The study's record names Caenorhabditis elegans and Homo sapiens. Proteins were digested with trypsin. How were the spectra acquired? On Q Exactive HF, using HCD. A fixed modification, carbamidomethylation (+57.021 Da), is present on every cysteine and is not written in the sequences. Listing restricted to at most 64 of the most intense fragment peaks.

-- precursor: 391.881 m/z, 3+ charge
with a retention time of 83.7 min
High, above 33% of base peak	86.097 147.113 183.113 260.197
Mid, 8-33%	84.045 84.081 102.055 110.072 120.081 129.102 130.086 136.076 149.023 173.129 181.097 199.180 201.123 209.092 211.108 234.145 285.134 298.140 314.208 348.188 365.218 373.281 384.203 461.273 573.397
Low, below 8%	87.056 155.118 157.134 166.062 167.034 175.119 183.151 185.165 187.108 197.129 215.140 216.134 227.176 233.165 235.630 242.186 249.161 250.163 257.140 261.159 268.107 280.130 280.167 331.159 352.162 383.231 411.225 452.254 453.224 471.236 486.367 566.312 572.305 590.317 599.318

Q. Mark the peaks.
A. Imm-L/I 86.10, y(1) 147.11, y(1)-H2O 129.10, y(1)-NH3 130.09, b(2) 285.13, Imm-F 120.08, Imm-K-NH3 84.08, Imm-E 102.06, y(2) 234.15, Imm-E-H2O 84.05, b(3) 384.20, Imm-H 110.07, y(3) 348.19, y(4) 461.27, b(4) 471.24, b(4)-H2O 453.22, y(5)-H2O 572.31, y(3)-NH3 331.16, y(5) 590.32, b(5)-H2O 566.31, y(2)-H2O 216.13, Imm-N 87.06, a(2) 257.14

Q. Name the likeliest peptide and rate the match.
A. FHVSIELNSK
Assignment confidence: 99%

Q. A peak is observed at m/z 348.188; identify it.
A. The peak at m/z 348.188 is assigned to y(3), which represents the last 3 residues (NSK), charge 1+.

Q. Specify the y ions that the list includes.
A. y1, y2, y3, y4 and y5.